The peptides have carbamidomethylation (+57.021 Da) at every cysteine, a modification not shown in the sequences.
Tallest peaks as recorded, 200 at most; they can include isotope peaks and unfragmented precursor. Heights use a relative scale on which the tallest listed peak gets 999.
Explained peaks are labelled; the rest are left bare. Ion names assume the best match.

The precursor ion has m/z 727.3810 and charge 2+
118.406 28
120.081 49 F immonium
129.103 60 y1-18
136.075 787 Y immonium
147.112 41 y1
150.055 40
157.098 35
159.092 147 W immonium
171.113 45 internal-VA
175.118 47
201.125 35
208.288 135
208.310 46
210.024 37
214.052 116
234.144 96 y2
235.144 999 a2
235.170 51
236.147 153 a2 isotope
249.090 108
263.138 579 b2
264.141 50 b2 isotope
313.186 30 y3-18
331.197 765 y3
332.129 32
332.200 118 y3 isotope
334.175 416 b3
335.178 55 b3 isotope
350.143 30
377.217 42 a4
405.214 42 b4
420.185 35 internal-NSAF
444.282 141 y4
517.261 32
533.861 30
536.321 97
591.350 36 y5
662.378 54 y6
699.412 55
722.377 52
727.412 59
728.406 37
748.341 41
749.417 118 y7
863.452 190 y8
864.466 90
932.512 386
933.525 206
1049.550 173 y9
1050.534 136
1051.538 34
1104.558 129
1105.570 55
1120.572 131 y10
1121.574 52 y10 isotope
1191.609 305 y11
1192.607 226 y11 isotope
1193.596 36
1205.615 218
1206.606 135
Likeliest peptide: YVAAWNSAFLPSK
Confidence: 0.99
Mods: none
Calculated monoisotopic mass: 1452.7402 Da
Matched intensity: 70%
Bond coverage: 11 of 12
Precursor neutral mass: 1452.747 Da
Order not shown by the fragments: Y1-V2

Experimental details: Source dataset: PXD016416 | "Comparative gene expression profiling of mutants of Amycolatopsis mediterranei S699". Sampled organism(s): Amycolatopsis mediterranei S699. Sample conditions: material: cells. Protein digestion was performed with trypsin. Acquisition was done on Q Exactive.